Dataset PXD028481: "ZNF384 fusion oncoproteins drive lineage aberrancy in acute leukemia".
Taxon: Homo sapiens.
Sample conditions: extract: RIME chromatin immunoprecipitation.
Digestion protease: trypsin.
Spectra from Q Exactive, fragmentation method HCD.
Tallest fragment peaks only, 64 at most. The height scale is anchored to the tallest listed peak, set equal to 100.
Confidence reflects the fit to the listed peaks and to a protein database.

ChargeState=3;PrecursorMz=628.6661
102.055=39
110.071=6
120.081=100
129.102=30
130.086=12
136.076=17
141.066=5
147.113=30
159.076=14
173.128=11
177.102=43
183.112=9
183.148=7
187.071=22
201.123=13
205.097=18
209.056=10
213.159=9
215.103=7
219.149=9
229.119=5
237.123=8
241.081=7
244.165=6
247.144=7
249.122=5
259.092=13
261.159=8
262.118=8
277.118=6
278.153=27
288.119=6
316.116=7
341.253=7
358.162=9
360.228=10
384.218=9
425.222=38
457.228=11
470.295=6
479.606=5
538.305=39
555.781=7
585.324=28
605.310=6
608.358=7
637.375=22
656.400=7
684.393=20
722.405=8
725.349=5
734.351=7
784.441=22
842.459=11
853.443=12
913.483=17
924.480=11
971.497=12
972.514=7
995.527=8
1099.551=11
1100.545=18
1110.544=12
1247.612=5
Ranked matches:
#1 KVLEDVTGEEFVLFMK - almost certain
Mods: none
Bonds covered: 13 of 15
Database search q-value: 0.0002
Protein: Apoptosis inhibitor 5 (API5, Q9BZZ5)
Position in protein: 181-196
Taxon: Homo sapiens
Stretches of unproven order: K1-L3
Peak annotations:
102.055  E immonium
120.081  F immonium
129.102  y1-H2O
130.086  y1-NH3
141.066  internal TG-H2O
147.113  y1
159.076  internal TG
173.128  internal VT-CO
183.112  internal VT-H2O
187.071  internal GE
201.123  internal VT
213.159  internal VL
215.103  internal DV
219.149  internal FV-CO
241.081  internal EE-H2O
247.144  internal FV
249.122  internal EF-CO
259.092  internal EE
261.159  internal LF
277.118  internal EF
278.153  y2
288.119  internal TGE
316.116  internal GEE
341.253  b3
358.162  internal LED
360.228  internal FVL
384.218  b7-H2O(2+)
425.222  y3
457.228  internal VLED
470.295  b4
538.305  y4
585.324  b5
637.375  y5
656.400  a6
684.393  b6
784.441  y6
842.459  b8
913.483  y7
971.497  b9
1099.551  y9
1100.545  b10
1247.612  b11
Likely also present: GFGFVTYATVEEVDAAMNARPHK [z=4] - b2 205.097, b3 262.118, y5 608.358, y6 722.405, y7 853.443, y8 924.480, y10 1110.544